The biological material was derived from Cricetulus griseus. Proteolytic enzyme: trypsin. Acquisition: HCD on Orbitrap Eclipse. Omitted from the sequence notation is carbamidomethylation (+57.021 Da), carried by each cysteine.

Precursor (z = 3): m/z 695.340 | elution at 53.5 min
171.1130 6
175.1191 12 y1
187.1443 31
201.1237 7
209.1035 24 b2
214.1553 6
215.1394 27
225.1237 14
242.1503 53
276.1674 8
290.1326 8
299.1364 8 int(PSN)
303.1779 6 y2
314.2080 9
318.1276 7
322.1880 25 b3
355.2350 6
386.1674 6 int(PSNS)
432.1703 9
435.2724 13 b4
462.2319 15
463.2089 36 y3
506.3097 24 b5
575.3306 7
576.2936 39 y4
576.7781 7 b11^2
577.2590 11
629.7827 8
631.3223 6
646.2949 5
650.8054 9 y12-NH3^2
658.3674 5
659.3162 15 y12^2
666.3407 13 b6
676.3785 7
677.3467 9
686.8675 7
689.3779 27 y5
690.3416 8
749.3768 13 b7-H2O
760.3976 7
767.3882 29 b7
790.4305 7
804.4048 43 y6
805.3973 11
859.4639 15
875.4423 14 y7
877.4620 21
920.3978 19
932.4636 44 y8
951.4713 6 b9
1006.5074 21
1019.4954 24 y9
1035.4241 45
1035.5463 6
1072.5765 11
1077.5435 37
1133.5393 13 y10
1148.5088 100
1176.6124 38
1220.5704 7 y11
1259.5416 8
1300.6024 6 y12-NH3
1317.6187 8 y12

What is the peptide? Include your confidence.
AHILACTPSNSGADLLCQR, confident, 99%
Probably mixed in: TIVAESLDNTSIK (2+, m/z 695.88): b2 215.14, b3 314.21, y6 677.35, y7 790.43, y8 877.46, y9 1006.51, y10 1077.54, y11 1176.61